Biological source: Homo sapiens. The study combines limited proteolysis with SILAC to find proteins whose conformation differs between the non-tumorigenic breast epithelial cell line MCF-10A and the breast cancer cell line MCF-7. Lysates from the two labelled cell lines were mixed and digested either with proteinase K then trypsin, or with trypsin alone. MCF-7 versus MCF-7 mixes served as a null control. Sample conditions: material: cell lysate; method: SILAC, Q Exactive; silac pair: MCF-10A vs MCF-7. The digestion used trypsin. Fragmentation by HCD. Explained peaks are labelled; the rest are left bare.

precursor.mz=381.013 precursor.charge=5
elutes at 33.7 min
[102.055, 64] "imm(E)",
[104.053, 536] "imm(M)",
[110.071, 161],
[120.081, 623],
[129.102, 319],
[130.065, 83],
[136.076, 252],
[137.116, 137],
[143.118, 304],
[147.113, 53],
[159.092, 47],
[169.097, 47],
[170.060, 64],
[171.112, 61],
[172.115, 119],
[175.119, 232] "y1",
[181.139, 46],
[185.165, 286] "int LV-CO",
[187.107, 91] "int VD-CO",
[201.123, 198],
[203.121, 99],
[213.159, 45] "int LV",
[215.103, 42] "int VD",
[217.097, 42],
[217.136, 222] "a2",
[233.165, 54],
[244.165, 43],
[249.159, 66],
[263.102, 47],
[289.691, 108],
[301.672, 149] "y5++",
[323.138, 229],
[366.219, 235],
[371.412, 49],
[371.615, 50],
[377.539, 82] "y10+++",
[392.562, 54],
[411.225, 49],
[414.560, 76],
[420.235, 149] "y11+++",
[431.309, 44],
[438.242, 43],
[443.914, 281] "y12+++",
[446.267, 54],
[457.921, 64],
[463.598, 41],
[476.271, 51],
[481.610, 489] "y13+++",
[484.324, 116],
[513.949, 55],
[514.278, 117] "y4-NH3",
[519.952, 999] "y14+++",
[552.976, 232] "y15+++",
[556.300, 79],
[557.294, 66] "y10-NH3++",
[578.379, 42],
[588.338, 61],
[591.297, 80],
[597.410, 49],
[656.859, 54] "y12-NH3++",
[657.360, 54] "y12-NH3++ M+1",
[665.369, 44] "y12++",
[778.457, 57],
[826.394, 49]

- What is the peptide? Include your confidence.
  MLVDLAKSRGVEAARER, very high, 99%

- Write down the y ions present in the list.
  y1, y5, y10, y11, y12, y13, y14 and y15.